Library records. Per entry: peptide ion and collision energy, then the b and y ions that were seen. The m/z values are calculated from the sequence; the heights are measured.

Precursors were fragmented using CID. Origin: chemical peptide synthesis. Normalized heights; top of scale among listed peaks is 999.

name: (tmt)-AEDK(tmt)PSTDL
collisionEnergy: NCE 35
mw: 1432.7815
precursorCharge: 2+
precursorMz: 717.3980
m_z: [301.207, 348.177, 430.250, 451.771, 500.297, 532.261, 543.813, 545.277, 594.337, 651.851, 889.519, 902.535, 1004.546, 1133.589, 1187.667]
int: [30, 30, 60, 100, 20, 40, 50, 619, 80, 999, 480, 50, 40, 30, 30]
assignment: ["b1", "y3", "b2", "b4++", "b5++", "y5", "b6++", "b3", "b7++", "b8++", "y6", "b4", "y7", "y8", "b7"]

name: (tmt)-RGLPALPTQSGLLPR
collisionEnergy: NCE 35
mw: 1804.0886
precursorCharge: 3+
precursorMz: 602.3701
m_z: [175.119, 272.172, 278.184, 327.218, 362.737, 385.256, 386.271, 419.279, 467.805, 484.780, 498.340, 518.329, 541.322, 555.361, 556.377, 576.840, 582.359, 625.875, 642.393, 653.430, 654.385, 710.420, 710.927, 724.467, 767.469, 770.452, 815.996, 837.551, 871.500, 968.552, 1035.651, 1081.636, 1249.726]
int: [20, 110, 30, 70, 310, 120, 30, 719, 200, 609, 50, 150, 50, 310, 80, 30, 300, 120, 460, 20, 70, 20, 220, 320, 230, 410, 30, 999, 250, 739, 40, 20, 10]
assignment: ["y1", "y2", "y5++", "b4++", "b5++", "y3", "b1", "b6++", "b7++", "y9++", "y4", "b8++", "y10++", "y5", "b3", "y11++", "b9++", "b10++", "y6", "b4", "b11++", "y14++", "b12++", "b5", "b13++", "y7", "b14++", "b6", "y8", "y9", "b8", "y10", "y12"]

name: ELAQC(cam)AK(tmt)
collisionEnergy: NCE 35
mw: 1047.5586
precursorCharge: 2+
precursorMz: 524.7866
m_z: [243.134, 314.171, 368.205, 376.276, 403.723, 442.230, 447.313, 460.265, 602.260, 607.344, 673.297, 735.402, 806.439]
int: [20, 50, 350, 659, 440, 110, 999, 120, 70, 659, 140, 60, 60]
assignment: ["b2", "b3", "y4++", "y1", "y5++", "b4", "y2", "y6++", "b5", "y3", "b6", "y4", "y5"]

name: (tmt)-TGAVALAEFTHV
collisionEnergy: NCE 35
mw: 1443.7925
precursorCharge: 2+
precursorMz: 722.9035
m_z: [255.145, 331.218, 356.193, 388.239, 459.276, 503.261, 558.345, 629.382, 632.304, 664.364, 703.341, 742.466, 813.503, 816.425, 887.462, 942.546, 986.531, 1057.568, 1089.614, 1114.589, 1190.662]
int: [270, 20, 120, 40, 90, 140, 200, 400, 100, 999, 100, 390, 440, 70, 80, 749, 40, 20, 490, 50, 959]
assignment: ["y2", "b1", "y3", "b2", "b3", "y4", "b4", "b5", "y5", "b11++", "y6", "b6", "b7", "y7", "y8", "b8", "y9", "y10", "b9", "y11", "b10"]

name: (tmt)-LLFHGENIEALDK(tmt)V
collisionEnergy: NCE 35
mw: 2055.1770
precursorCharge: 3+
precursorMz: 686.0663
m_z: [370.736, 399.247, 456.338, 463.768, 475.344, 520.790, 577.332, 590.371, 603.407, 630.356, 641.853, 658.867, 677.372, 703.455, 733.914, 740.466, 774.492, 791.427, 903.535, 926.530, 1016.619, 1130.662]
int: [32, 48, 16, 161, 274, 467, 467, 370, 48, 16, 999, 32, 274, 274, 177, 97, 306, 322, 370, 16, 48, 32]
assignment: ["b4++", "b5++", "b2", "b6++", "y2", "b7++", "b8++", "y3", "b3", "y9++", "b9++", "y10++", "b10++", "y4", "b11++", "b4", "y5", "b12++", "y6", "b6", "y7", "y8"]

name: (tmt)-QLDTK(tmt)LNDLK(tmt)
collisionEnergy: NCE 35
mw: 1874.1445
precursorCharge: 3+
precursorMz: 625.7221
m_z: [358.229, 359.718, 376.276, 471.313, 489.360, 522.826, 579.368, 586.340, 594.889, 604.387, 636.390, 645.413, 687.387, 693.903, 702.927, 718.430, 750.445, 759.469, 831.514]
int: [90, 20, 80, 50, 589, 100, 130, 559, 40, 90, 130, 689, 30, 999, 100, 70, 90, 240, 50]
assignment: ["b1", "y4++", "y1", "b2", "y2", "b5++", "b6++", "b3", "y6++", "y3", "b7++", "y7++", "b4", "b8++", "y8++", "y4", "b9++", "y9++", "y5"]